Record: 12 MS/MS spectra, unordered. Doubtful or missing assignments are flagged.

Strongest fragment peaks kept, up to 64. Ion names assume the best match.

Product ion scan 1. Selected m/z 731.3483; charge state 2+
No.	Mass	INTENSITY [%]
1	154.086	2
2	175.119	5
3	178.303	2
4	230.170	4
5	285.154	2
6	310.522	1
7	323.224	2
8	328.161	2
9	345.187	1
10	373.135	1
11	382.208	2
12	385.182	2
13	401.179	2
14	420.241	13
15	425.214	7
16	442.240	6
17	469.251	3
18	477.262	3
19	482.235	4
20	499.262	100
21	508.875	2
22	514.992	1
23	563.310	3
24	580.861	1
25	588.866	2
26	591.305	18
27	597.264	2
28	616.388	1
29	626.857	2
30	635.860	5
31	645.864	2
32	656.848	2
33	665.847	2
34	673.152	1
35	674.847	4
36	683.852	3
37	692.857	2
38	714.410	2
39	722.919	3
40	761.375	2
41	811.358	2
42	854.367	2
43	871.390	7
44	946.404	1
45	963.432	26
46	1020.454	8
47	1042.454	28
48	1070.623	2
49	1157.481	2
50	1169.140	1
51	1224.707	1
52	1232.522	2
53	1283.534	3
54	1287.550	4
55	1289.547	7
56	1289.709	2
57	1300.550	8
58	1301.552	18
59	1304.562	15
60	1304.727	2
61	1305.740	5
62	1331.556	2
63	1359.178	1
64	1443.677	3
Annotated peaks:
ion	m/z
y1 +R	175.119
y3 +P[+15.9949]G	345.187
y4 +P	442.240
y5 +G	499.262
y9	871.390
y11 +GN	1042.454
b1 +[+304.2071]-D	420.241
b2 +G	477.262
b3 +N	591.305
b5 +P[+15.9949]G	761.375
b7 +SD	963.432
b8 +G	1020.454
y3-NH3	328.161
y4-NH3	425.214
y5-NH3	482.235
y6-NH3	597.264
y9-NH3	854.367
b7-NH3	946.404
a3	563.310
int. P[+15.9949]GSD	373.135
Best hit: [+304.2071]-DGNP[+15.9949]GSDGPP[+15.9949]GR, probability 75%

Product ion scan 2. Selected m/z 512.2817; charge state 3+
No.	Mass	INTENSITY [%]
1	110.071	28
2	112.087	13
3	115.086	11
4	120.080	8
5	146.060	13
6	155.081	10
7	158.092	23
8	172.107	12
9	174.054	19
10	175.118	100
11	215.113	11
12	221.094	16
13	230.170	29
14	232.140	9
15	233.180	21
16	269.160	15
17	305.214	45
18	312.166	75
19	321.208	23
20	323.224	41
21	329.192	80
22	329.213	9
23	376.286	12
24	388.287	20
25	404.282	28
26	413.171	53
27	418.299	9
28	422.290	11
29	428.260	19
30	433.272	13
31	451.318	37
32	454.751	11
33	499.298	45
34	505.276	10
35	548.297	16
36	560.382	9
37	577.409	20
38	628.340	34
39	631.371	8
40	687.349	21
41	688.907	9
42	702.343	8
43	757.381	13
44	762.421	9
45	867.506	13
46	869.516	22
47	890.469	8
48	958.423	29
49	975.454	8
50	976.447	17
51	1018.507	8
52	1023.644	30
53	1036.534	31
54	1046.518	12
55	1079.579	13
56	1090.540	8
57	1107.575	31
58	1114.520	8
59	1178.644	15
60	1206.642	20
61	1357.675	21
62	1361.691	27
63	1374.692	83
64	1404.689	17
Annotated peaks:
ion	m/z
y1 +R	175.118
y2 +G	232.140
y3 +P	329.192
y4 +V	428.260
y5 +A	499.298
y6 +E	628.340
y7 +E	757.381
y8 +W[+31.9898]	975.454
b1 +[+304.2071]-V	404.282
b2 +R	560.382
b5 +W[+31.9898]EE	1036.534
b6 +A	1107.575
b7 +V	1206.642
y1-NH3	158.092
y2-NH3	215.113
y3-NH3	312.166
y8-NH3	958.423
y9-NH3	1114.520
b4-NH3	890.469
b6-NH3	1090.540
a1	376.286
a6	1079.579
a7	1178.644
int. PG	155.081
imm R-NH3	112.087
cleaved tag	305.214
Best hit: [+304.2071]-VRW[+31.9898]EEAVPGR, probability 90%

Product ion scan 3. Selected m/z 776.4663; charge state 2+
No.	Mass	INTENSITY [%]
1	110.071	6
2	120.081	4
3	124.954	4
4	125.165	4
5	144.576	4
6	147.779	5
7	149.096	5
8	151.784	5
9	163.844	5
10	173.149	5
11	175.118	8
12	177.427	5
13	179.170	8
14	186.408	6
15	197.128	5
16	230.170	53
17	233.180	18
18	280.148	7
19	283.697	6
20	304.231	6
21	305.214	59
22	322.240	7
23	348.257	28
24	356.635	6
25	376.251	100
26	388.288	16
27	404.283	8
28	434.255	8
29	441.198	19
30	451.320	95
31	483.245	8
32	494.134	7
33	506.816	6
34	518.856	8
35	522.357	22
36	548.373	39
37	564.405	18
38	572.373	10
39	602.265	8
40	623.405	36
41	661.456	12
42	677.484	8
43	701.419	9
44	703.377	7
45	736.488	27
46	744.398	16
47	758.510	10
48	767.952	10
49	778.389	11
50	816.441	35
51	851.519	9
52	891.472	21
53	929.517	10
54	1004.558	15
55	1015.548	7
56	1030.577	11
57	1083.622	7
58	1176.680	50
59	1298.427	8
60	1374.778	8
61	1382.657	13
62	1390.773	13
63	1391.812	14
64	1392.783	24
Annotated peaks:
ion	m/z
y1 +K[+304.2071]	451.320
y2 +A	522.357
y3 +T	623.405
y4 +I	736.488
y5 +D	851.519
y8 +PVE	1176.680
b1 +[+304.2071]-A	376.251
b3 +PV	572.373
b4 +E	701.419
b5 +D	816.441
b7 +IT	1030.577
a1	348.257
prec-NH3 2+	767.952
int. PV	197.128
int. PVED	441.198
cleaved tag	305.214
Best hit: [+304.2071]-APVEDITAK[+304.2071], probability 99%

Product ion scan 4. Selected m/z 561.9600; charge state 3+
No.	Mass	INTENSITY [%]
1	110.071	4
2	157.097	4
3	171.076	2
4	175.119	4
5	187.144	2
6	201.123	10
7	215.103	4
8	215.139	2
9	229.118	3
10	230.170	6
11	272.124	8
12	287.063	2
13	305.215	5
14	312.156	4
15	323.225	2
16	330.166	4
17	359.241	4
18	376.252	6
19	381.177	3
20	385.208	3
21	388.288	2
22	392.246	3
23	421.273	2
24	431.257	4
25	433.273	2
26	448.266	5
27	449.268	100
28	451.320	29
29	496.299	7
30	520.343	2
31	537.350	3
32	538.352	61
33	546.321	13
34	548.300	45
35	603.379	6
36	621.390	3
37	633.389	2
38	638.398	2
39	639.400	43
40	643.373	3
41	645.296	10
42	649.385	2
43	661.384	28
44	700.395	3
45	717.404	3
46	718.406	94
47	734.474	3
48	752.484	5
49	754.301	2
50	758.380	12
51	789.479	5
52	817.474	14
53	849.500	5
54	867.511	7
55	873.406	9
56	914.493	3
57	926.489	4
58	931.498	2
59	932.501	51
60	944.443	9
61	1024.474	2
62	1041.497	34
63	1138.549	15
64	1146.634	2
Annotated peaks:
ion	m/z
y1 +R	175.119
y3 +AL	359.241
y4 +H	496.299
y5 +C[+45.9877]	645.296
y6 +L	758.380
y7 +D	873.406
y8 +A	944.443
y9 +P	1041.497
y10 +P	1138.549
b1 +[+304.2071]-S	392.246
b2 +G	449.268
b3 +P	546.321
b4 +P	643.373
b7 +PAD	926.489
y9-NH3	1024.474
b2-H2O	431.257
a2	421.273
int. PPAD	381.177
imm H	110.071
cleaved tag	305.215
Best hit: [+304.2071]-SGPPPADLC[+45.9877]HALR, probability 90%

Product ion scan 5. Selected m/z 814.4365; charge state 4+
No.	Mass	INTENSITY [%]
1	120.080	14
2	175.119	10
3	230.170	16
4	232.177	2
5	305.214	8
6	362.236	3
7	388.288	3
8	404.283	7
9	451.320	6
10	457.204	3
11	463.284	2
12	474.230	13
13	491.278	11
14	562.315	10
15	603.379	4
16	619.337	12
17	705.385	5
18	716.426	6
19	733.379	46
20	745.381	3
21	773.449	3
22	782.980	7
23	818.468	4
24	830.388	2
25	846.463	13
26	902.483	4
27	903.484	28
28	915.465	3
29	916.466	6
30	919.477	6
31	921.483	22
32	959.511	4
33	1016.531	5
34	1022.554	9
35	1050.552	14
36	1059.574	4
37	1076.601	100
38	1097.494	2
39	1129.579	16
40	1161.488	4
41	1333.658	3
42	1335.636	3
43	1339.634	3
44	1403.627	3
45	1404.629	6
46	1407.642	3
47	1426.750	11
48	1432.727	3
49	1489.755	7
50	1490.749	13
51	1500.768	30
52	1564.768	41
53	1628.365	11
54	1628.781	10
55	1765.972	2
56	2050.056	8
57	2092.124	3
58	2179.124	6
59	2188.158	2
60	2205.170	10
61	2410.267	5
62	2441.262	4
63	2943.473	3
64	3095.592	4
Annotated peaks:
ion	m/z
y1 +R	175.119
y4 +P[+15.9949]GE	474.230
y7 +P[+15.9949]GK[+304.2071]	1076.601
y11	1432.727
y12 +G	1489.755
y12 2+	745.381
y15 +GP[+15.9949]K[+304.2071]	2092.124
y16 +P[+15.9949]	2205.170
b1 +[+304.2071]-G	362.236
b2 +E	491.278
b3 +A	562.315
b4 +G	619.337
b5 +N	733.379
b6 +I	846.463
b7 +G	903.484
b8 +F	1050.552
b11 +P[+15.9949]GP[+15.9949]	1333.658
b12 +K[+304.2071]	1765.972
b17	2179.124
y4-NH3	457.204
y7-NH3	1059.574
y16-NH3	2188.158
a2	463.284
a5	705.385
a6	818.468
a8	1022.554
int. GP[+15.9949]K[+304.2071]	603.379
int. P[+15.9949]GP[+15.9949]K[+304.2071]	716.426
int. P[+15.9949]GP[+15.9949]K[+304.2071]G	773.449
int. P[+15.9949]GK[+304.2071]P[+15.9949]GE	902.483
imm F	120.080
cleaved tag	305.214
y12 isotope	1490.749
Best hit: [+304.2071]-GEAGNIGFP[+15.9949]GP[+15.9949]K[+304.2071]GPSGDP[+15.9949]GK[+304.2071]P[+15.9949]GER, probability 75%

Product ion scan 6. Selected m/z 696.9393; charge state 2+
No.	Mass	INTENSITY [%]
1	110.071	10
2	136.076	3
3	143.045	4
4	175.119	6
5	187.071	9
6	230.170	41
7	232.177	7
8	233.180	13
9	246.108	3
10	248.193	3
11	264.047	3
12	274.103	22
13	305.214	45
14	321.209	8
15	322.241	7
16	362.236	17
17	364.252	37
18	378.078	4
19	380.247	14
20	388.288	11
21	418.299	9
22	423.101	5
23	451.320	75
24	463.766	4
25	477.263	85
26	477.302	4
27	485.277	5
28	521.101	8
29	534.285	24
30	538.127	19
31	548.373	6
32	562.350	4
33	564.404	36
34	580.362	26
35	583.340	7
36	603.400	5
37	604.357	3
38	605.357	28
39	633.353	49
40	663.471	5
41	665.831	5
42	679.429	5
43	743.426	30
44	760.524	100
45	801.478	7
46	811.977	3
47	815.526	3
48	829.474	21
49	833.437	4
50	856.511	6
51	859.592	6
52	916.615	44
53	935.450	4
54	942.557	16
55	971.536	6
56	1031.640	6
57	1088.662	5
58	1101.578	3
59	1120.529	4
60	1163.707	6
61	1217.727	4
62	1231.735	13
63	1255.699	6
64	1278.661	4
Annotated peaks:
ion	m/z
y1 +K[+304.2071]	451.320
y2 +L	564.404
y3 +V	663.471
y4 +P	760.524
y5 +V	859.592
y6 +G	916.615
y7 +N[+0.9840]	1031.640
b1 +[+304.2071]-G	362.236
b2 +N[+0.9840]	477.263
b3 +G	534.285
b4 +V	633.353
b6 +PV	829.474
b7 +L	942.557
a4	605.357
a6	801.478
cleaved tag	305.214
Best hit: [+304.2071]-GN[+0.9840]GVPVLK[+304.2071], probability 99%

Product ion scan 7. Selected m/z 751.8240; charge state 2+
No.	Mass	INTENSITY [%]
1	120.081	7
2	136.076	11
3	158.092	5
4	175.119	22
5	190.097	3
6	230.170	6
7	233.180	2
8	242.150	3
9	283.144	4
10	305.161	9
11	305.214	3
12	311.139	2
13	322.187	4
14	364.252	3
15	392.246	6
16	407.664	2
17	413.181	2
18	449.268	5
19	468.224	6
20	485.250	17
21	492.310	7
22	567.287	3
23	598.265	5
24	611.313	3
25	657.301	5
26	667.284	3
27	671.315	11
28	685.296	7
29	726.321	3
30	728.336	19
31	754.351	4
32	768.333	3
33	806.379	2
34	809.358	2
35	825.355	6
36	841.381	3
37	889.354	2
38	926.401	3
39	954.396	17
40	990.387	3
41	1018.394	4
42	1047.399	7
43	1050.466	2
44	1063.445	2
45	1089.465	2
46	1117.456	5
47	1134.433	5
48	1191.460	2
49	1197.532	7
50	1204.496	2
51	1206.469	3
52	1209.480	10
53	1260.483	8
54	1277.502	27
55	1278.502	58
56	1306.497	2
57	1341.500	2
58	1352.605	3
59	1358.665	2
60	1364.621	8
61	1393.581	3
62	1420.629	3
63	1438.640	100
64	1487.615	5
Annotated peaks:
ion	m/z
y1 +R	175.119
y2 +F	322.187
y3 +Y	485.250
y5 +GE	671.315
b1 +[+304.2071]-S	392.246
b2 +G	449.268
b3 +C[+45.9877]	598.265
b4 +S	685.296
b6 +M[+15.9949]G	889.354
b7 +E	1018.394
y1-NH3	158.092
y2-NH3	305.161
y3-NH3	468.224
y6-CH4SO	754.351
y7-CH4SO	841.381
y8-CH4SO	990.387
y9-CH4SO	1047.399
b4-H2O	667.284
b5-CH4SO	768.333
b6-CH4SO	825.355
b7-CH4SO	954.396
b8-CH4SO	1117.456
a1	364.252
a4	657.301
imm F	120.081
imm Y	136.076
cleaved tag	305.214
Best hit: [+304.2071]-SGC[+45.9877]SM[+15.9949]GEYFR, probability 90%

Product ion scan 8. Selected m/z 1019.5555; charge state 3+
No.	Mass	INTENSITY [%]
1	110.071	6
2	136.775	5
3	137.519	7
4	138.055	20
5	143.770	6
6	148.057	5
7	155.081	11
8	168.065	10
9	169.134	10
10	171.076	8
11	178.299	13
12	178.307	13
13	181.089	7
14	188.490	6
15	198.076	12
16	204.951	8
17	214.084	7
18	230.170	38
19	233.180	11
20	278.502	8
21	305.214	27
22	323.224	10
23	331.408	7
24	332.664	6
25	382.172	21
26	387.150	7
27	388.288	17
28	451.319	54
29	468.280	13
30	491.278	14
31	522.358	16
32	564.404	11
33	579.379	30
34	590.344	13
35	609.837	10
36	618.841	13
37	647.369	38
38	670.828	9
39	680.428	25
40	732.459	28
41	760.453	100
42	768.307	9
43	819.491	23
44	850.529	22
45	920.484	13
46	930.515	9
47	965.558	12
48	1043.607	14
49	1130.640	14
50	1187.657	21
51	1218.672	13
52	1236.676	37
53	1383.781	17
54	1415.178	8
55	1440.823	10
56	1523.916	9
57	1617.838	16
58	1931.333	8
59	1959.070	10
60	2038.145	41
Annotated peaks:
ion	m/z
y1 +K[+304.2071]	451.319
y2 +A	522.358
y3 +G	579.379
y4 +T	680.428
y6 +GL	850.529
b2 +[+304.2071]-GE	491.278
b3 +V	590.344
b4 +G	647.369
b5 +L	760.453
b7 +P[+15.9949]G	930.515
b8 +L	1043.607
b9 +S	1130.640
b10 +G	1187.657
b12 +PV	1383.781
y10-NH3	1218.672
y10-NH3 2+	609.837
a5	732.459
int. GP	155.081
int. P[+15.9949]G	171.076
int. PP[+15.9949]GN	382.172
cleaved tag	305.214
Best hit: [+304.2071]-GEVGLP[+15.9949]GLSGPVGPP[+15.9949]GNP[+15.9949]GTNGLTGAK[+304.2071], probability 65%

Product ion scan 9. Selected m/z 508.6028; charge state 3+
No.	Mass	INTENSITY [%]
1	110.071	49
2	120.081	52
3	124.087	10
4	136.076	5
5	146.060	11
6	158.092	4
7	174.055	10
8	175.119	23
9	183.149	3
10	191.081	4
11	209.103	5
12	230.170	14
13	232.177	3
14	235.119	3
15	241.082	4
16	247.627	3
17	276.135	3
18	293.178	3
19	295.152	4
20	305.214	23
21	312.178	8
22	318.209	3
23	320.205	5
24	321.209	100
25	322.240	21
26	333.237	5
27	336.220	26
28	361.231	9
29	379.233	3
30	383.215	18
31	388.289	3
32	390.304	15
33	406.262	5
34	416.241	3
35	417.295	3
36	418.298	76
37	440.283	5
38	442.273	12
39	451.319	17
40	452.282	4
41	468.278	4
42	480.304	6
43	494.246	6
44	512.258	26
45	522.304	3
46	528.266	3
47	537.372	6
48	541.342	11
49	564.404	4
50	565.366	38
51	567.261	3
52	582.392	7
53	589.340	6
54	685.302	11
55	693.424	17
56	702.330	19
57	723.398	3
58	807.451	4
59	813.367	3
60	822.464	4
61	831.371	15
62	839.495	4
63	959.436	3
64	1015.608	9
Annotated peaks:
ion	m/z
y1 +R	175.119
y2 +H	312.178
y3 +A	383.215
y4 +E	512.258
y5 +W[+3.9949]	702.330
y6 +E	831.371
y7 +Q	959.436
b1 +[+304.2071]-L	418.298
b2 +F	565.366
b3 +Q	693.424
b4 +E	822.464
y1-NH3	158.092
y2-NH3	295.152
y4-H2O	494.246
y4-H2O 2+	247.627
y5-NH3	685.302
y6-H2O	813.367
a1	390.304
a2	537.372
int. AH	209.103
int. FQ	276.135
imm H	110.071
imm F	120.081
cleaved tag	305.214
Best hit: [+304.2071]-LFQEW[+3.9949]EAHR, probability 90%

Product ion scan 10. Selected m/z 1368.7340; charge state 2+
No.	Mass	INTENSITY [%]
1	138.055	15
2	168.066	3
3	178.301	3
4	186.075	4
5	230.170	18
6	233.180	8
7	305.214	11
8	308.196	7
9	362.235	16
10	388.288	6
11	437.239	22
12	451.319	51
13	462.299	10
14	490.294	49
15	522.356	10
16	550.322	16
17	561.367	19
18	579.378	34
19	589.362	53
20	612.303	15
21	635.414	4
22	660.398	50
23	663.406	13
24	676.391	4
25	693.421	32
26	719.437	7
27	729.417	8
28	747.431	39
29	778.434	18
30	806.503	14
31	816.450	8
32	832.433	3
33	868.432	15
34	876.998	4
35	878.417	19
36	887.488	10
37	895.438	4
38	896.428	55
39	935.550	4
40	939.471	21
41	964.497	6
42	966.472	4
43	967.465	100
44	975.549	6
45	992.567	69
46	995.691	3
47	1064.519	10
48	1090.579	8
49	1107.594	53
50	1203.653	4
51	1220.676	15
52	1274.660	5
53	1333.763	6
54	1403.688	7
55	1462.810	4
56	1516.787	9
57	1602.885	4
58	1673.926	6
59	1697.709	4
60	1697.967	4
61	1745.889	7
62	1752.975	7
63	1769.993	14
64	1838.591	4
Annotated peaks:
ion	m/z
y1 +K[+304.2071]	451.319
y2 +A	522.356
y3 +G	579.378
y4 +N	693.421
y5 +I	806.503
y6 +E	935.550
y7 +G	992.567
y8 +N[+0.9840]	1107.594
y9 +L	1220.676
y10 +I	1333.763
y11 +E	1462.810
y14 +PPL	1769.993
b1 +[+304.2071]-G	362.235
b2 +Q	490.294
b3 +V	589.362
b4 +A	660.398
b5 +S	747.431
b6 +C[+45.9877]	896.428
b7 +A	967.465
b8 +P	1064.519
b10 +PL	1274.660
b11 +E	1403.688
b12 +I	1516.787
y4-NH3	676.391
y7-NH3	975.549
y9-NH3	1203.653
y14-NH3	1752.975
b5-H2O	729.417
b6-H2O	878.417
a2	462.299
a3	561.367
a5	719.437
a6	868.432
a7	939.471
int. PPL	308.196
int. PPLE	437.239
int. PPLEI	550.322
int. PPLEIL	663.406
cleaved tag	305.214
Best hit: [+304.2071]-GQVASC[+45.9877]APPLEILN[+0.9840]GEINGAK[+304.2071], probability 90%

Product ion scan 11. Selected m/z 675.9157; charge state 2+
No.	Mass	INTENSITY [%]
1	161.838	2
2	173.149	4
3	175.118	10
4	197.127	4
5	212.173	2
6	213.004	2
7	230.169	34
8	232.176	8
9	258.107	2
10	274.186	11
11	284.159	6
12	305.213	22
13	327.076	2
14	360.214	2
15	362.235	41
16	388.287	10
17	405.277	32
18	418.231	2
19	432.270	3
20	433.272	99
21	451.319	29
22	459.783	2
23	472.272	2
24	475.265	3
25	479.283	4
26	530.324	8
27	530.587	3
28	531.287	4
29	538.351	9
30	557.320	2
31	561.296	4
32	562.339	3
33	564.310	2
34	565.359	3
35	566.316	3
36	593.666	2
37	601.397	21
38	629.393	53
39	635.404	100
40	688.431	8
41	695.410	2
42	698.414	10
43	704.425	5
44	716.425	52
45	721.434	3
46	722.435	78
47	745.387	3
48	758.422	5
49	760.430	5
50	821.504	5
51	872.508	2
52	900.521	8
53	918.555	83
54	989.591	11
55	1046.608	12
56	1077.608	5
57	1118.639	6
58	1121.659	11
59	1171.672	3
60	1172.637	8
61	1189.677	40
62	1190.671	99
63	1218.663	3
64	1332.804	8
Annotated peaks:
ion	m/z
y1 +K[+304.2071]	451.319
y2 +S	538.351
y3 +P	635.404
y4 +S	722.435
y5 +V	821.504
y6 +P	918.555
y6 2+	459.783
y7 +A	989.591
b1 +[+304.2071]-G	362.235
b2 +A	433.272
b3 +P	530.324
b4 +V	629.393
b5 +S	716.425
y4-H2O	704.425
b5-H2O	698.414
a2	405.277
a4	601.397
a5	688.431
int. PV	197.127
int. PVS	284.159
cleaved tag	305.213
Best hit: [+304.2071]-GAPVSPSK[+304.2071], probability 99%

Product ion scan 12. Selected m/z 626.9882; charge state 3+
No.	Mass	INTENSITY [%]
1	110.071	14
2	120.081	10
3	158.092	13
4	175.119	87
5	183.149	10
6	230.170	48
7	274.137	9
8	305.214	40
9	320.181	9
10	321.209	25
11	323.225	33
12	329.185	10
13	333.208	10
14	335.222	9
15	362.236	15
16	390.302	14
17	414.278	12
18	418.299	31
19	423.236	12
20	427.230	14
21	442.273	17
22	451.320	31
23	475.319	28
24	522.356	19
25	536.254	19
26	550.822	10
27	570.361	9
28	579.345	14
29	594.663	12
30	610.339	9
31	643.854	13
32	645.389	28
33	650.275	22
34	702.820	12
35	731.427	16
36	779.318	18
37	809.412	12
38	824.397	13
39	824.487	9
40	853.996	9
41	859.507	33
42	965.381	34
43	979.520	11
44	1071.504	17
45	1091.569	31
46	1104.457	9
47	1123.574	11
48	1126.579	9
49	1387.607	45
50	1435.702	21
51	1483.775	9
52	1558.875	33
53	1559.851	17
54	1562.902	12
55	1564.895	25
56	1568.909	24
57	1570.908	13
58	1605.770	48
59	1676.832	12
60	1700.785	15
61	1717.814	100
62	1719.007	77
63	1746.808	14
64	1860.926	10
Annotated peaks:
ion	m/z
y1 +R	175.119
y6	650.275
y7 +E	779.318
y9 +GE	965.381
y13 2+	702.820
b1 +[+304.2071]-G	362.236
b2 +L	475.319
b4 +P[+15.9949]G	645.389
b8 2+	550.822
b10 2+ +EG	643.854
b11 +C[+45.9877]	1435.702
b13 +P[+15.9949]G	1605.770
y1-NH3	158.092
y4-NH3	427.230
y10-NH3	1104.457
y13-NH3	1387.607
b3-H2O	570.361
cleaved tag	305.214
Best hit: [+304.2071]-GLP[+15.9949]GLRGEEGC[+45.9877]P[+15.9949]GVR, probability 40%

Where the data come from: The sample was prepared from Mus musculus. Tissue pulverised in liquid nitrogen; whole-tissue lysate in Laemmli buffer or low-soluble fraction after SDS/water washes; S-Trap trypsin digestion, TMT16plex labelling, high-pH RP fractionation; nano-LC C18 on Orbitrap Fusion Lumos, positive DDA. Digest: trypsin. MS used: Orbitrap Fusion Lumos.